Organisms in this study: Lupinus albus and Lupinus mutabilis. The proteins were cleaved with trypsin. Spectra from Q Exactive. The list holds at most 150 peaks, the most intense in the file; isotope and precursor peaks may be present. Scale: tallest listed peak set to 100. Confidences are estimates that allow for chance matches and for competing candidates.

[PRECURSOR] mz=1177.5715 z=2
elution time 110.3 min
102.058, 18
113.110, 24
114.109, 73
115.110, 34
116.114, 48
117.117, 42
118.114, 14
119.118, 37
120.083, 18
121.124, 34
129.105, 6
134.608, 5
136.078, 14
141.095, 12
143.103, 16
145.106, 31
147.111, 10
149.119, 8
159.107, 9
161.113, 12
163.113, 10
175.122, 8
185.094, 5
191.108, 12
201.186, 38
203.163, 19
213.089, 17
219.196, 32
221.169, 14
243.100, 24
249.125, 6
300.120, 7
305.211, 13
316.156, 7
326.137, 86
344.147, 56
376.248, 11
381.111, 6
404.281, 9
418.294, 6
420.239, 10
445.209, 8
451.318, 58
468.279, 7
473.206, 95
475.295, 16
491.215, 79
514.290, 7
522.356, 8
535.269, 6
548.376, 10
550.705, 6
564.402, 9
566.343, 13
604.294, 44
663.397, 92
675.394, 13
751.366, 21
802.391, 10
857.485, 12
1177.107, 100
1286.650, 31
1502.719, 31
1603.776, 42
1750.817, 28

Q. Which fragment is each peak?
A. y1 = 451.318, y2 = 566.343, y3 = 663.397, y5 = 857.485, y9 = 1286.650, y11 = 1502.719, y12 = 1603.776, y12^2 = 802.391, y13 = 1750.817, b2 = 243.100, b3 = 344.147, b4 = 491.215, b5 = 604.294, b6 = 751.366, b3-18 = 326.137, b4-18 = 473.206, a3 = 316.156, internal-TF = 249.125, intact tag = 305.211, reporter ion = 113.110, reporter ion = 114.109, reporter ion = 115.110, reporter ion = 116.114, reporter ion = 117.117, reporter ion = 118.114, reporter ion = 119.118

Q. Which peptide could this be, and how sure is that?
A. (ac)-AETFLFTSESVNEGHPDK(itraq8)
Probability correct: 0.99